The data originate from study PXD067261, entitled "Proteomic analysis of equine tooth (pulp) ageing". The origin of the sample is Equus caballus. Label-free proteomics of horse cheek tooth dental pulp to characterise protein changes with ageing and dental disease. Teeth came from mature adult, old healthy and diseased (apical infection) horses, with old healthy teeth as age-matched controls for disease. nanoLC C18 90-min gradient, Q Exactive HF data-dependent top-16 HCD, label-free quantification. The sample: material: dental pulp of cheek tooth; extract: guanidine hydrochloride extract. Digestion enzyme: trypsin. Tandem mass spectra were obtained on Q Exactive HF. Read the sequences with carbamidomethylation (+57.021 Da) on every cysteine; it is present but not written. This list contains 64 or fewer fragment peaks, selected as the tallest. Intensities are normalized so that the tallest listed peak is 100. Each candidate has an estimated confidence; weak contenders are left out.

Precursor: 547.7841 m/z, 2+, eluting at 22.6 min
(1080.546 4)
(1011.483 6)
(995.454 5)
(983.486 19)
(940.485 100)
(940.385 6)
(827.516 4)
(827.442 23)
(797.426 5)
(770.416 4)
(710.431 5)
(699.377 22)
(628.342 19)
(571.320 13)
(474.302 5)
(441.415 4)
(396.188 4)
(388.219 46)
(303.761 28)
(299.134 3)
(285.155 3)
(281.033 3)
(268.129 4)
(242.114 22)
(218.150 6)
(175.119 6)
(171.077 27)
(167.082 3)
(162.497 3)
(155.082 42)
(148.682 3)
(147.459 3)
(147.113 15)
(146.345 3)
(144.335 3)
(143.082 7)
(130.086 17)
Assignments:
internal AA: 143.082
b2+: 155.082
internal P(ox)G: 171.077
y1+: 175.119
internal P(ox)GA: 242.114
b3+: 268.129
b5+: 396.188
y5+: 571.320
y6+: 628.342
y7+: 699.377
y8+: 770.416
y9+: 827.442
y10+: 940.485
Match: GPP(ox)GAAGP(ox)P(ox)GLR [0.75]; else other [0.25]